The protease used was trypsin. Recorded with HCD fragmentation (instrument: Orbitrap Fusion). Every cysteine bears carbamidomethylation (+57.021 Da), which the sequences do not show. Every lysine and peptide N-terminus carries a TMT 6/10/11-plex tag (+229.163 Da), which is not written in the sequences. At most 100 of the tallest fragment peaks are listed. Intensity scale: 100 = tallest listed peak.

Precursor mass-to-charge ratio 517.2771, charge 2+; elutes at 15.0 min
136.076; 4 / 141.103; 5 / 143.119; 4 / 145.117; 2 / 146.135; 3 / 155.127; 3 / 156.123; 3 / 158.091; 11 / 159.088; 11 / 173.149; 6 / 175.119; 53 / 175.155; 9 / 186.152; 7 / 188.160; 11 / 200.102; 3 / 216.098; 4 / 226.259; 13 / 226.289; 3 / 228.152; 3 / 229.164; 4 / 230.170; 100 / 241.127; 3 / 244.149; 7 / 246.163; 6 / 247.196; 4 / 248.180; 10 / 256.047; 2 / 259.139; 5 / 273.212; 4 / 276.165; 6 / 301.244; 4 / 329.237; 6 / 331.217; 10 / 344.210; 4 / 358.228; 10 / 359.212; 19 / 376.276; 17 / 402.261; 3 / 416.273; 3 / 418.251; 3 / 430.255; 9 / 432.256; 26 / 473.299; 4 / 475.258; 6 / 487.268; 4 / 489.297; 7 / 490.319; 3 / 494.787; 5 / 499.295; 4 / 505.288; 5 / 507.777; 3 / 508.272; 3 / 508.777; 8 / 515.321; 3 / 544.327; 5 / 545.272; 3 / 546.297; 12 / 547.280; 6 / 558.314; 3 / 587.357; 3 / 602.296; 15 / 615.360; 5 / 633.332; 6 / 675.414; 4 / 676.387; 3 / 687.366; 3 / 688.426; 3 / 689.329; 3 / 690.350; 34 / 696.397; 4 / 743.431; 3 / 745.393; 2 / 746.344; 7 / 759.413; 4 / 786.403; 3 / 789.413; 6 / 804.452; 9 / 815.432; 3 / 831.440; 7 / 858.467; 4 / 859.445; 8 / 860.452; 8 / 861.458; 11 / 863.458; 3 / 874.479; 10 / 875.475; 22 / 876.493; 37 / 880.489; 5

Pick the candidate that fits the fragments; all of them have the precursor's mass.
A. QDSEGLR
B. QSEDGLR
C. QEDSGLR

C fits best.

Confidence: 0.95
Assigned peaks:
* 175.119 = y(1)
* 432.256 = y(4)
* 547.280 = y(5)
* 358.228 = b(1)
* 487.268 = b(2)
* 602.296 = b(3)
* 689.329 = b(4)
* 746.344 = b(5)
* 859.445 = b(6)
* 158.091 = y(1)-NH3
* 831.440 = a(6)
* 508.272 = p-H2O++
* 230.170 = intact tag
* 860.452 = b(6) M+1